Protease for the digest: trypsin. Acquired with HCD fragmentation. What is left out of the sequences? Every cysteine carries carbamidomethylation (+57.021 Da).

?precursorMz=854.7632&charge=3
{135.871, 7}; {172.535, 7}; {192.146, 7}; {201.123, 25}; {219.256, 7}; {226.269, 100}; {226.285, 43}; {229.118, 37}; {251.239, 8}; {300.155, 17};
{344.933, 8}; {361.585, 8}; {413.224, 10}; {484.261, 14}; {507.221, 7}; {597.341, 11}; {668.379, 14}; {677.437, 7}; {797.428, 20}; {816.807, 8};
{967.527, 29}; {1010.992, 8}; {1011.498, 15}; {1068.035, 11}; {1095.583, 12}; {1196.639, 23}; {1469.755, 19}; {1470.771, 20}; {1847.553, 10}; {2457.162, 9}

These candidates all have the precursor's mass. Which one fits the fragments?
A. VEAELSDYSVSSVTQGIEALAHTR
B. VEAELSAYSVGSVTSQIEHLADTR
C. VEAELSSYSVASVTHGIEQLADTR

A. Matched b and y ion counts: 12 for A, 3 for B and 3 for C.

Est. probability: 99%
Assigned peaks: [(413.22, "y3 +HTR"), (484.26, "y4 +A"), (597.34, "y5 +L"), (668.38, "y6 +A"), (797.43, "y7 +E"), (967.53, "y9 +GI"), (1095.58, "y10 +Q"), (1196.64, "y11 +T"), (1469.76, "y14 +SSV"), (1010.99, "y19^2"), (229.12, "b2 +VE"), (300.16, "b3 +A"), (201.12, "a2"), (1011.50, "y19^2+i"), (1470.77, "y14+i")]